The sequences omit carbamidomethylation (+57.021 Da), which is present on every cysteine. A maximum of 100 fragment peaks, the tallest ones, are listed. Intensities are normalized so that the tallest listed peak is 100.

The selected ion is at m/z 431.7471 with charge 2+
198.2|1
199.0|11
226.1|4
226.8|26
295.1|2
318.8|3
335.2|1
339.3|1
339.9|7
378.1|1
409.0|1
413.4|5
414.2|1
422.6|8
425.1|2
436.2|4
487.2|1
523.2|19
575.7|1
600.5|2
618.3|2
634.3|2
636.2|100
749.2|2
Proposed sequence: LILSTCR
How sure: secure, 99%
PTMs: only the fixed ones; Molecular formula: C36H67N11O11S; Calculated mass: 861.4742 Da; Mass error: +6.3 ppm; Cleavages seen: 3 of 6; Protein: Large ribosomal subunit protein uL2 (rplB, A0A2T5IPC1); Species: Trichococcus patagoniensis; Neutral mass: 861.480 Da
Explained peaks:
636.2  y5
226.8  b2
523.2  y4
199.0  a2
422.6  parent-H2O++
436.2  y3
318.8  y5++
618.3  y5-H2O

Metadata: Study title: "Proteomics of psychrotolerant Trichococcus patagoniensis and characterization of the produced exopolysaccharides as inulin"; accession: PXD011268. This sample is of Trichococcus patagoniensis origin. Sample details: strain: DSM 18806T; material: cells; treatment: growth at 0 °C; extract: French press lysate, in-gel tryptic digest; fraction: gel slice c. Proteolysis was carried out with trypsin. Fragmentation was carried out by CID, with LTQ Orbitrap as the instrument. The fragment scans are low resolution (about ±0.5 m/z).